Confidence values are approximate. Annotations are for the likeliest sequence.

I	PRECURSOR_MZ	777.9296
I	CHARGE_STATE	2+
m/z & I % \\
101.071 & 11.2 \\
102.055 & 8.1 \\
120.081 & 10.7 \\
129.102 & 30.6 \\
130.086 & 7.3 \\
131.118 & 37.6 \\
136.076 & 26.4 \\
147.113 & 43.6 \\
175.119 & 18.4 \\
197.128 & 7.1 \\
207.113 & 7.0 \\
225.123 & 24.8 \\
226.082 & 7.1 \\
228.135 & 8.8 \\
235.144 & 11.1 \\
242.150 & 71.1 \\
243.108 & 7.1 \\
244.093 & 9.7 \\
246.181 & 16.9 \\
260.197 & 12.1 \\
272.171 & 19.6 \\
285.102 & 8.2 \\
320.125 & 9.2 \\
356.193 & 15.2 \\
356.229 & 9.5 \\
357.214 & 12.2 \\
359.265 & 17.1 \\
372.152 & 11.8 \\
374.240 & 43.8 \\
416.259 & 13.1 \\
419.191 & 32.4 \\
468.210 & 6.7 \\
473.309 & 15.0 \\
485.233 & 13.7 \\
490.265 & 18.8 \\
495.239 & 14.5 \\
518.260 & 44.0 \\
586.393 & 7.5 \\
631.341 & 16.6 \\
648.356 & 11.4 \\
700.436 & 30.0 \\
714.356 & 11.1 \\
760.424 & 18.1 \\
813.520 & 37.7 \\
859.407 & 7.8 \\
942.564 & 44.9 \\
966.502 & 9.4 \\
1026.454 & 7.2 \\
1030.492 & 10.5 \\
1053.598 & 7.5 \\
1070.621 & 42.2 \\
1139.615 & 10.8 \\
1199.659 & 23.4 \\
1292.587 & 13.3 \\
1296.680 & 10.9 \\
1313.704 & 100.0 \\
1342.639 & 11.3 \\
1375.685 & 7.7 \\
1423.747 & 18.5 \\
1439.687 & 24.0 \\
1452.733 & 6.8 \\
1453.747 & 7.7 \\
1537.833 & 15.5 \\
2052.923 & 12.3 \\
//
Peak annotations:
  147.11 y1
  246.18 y2
  374.24 y3
  473.31 y4
  586.39 y5
  700.44 y6
  813.52 y7
  942.56 y8
  1070.62 y9
  1199.66 y10
  1313.70 y11
  242.15 b2
  356.19 b3
  485.23 b4
  129.10 y1-H2O
  130.09 y1-NH3
  356.23 y3-H2O
  357.21 y3-NH3
  1053.60 y9-NH3
  1296.68 y11-NH3
  648.36 y11-H2O++
  1423.75 y12-H2O
  225.12 b2-NH3
  468.21 b4-NH3
  226.08 int NE-H2O
  228.14 int LN
  243.11 int QN
  244.09 int NE
  372.15 int QNE
  101.07 Q immonium
  102.06 E immonium
Candidate: LQNEQELNLVQVK, probability 99%
Modifications: none; Formula: C67H115N19O23; Monoisotopic mass: 1553.8413 Da; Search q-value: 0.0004; Order not fixed by the main ion series: L1-Q2

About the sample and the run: The biological material was derived from Nicotiana benthamiana. Sample details: material: leaf nuclear fractions and isolated Cajal bodies; extract: fluorescence-activated sorted nuclei and particles, crosslink reversed; method: label-free, Orbitrap Exploris 480, top20 HCD; pooled peak list. Enzymatic digestion was performed using trypsin. Peaks come from MaxQuant's processed lists, in which most multiply charged fragments are given as 1+.